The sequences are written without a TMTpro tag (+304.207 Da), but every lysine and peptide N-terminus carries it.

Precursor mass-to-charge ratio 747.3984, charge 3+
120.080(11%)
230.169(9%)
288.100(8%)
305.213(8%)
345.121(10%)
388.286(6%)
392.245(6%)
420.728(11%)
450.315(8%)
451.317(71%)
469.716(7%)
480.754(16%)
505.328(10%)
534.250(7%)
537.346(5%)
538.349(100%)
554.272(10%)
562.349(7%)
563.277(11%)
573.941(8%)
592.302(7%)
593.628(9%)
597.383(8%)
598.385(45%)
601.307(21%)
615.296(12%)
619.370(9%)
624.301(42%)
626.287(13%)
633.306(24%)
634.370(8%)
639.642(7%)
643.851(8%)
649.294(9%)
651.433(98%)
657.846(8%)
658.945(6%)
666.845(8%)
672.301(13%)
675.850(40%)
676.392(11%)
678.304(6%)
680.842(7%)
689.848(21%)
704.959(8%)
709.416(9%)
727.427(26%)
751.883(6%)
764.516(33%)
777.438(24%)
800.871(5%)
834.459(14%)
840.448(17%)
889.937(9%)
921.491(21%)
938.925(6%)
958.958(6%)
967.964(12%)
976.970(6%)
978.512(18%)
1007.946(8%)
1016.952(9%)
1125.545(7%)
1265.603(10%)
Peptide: SLGGGTGSGM(ox)GT(ph)LLISK - 0.50 / SLGGGTGSGM(ox)GT(ph)LLLSK - 0.50
Observed mass: 2239.173 Da
Peak assignments for the first candidate:
538.349  y2
651.433  y3
451.317  y1
764.516  y4
777.438  b6
921.491  b8
978.512  b9
834.459  b7
676.392  b5
1265.603  b12-H3PO4
505.328  b2
619.370  b4
305.213  whole tag
1125.545  b10
562.349  b3
392.245  b1

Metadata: Sample conditions: fraction: 5. Proteolysis was carried out with trypsin. Fragmented using HCD.